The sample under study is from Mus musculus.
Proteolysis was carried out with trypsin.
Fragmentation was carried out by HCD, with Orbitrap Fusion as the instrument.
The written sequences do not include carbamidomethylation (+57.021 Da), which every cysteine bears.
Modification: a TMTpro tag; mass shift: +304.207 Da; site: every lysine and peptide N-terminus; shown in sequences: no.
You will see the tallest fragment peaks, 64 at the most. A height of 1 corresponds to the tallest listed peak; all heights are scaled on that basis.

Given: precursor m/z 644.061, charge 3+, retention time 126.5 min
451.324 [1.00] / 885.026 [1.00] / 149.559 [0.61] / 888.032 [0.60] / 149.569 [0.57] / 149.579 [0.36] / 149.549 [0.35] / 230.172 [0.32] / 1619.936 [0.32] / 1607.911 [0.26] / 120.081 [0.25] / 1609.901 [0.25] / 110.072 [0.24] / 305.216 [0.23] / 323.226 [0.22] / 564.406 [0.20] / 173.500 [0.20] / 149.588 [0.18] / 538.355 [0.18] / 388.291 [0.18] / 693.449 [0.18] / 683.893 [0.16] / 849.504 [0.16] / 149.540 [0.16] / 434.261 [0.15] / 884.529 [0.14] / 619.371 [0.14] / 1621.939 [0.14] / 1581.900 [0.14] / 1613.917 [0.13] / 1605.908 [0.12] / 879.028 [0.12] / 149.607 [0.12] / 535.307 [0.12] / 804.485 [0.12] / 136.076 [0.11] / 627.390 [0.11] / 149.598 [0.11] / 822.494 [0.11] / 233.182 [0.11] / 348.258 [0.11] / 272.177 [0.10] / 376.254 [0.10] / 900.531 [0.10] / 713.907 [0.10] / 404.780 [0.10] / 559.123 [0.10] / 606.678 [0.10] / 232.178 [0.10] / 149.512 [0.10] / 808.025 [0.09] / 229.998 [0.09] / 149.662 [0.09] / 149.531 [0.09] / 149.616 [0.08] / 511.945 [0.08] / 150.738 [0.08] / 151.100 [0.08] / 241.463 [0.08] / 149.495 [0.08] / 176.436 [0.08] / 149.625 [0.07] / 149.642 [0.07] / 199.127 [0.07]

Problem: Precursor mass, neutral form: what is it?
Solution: With 1.00728 as the proton mass, (m/z − 1.00728) × 3 = 1929.161 Da.

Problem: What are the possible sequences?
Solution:
1) EKEIEELK, secure, 98%

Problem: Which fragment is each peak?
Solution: {"451.324": "y(1)", "305.216": "intact tag", "564.406": "y(2)", "693.449": "y(3)", "683.893": "b(6)^2+", "434.261": "b(1)", "619.371": "b(5)^2+", "804.485": "y(4)-18", "822.494": "y(4)"}

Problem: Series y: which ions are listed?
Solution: y1, y2, y3 and y4.

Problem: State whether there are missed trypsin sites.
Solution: Number missed: 1, directly after K2.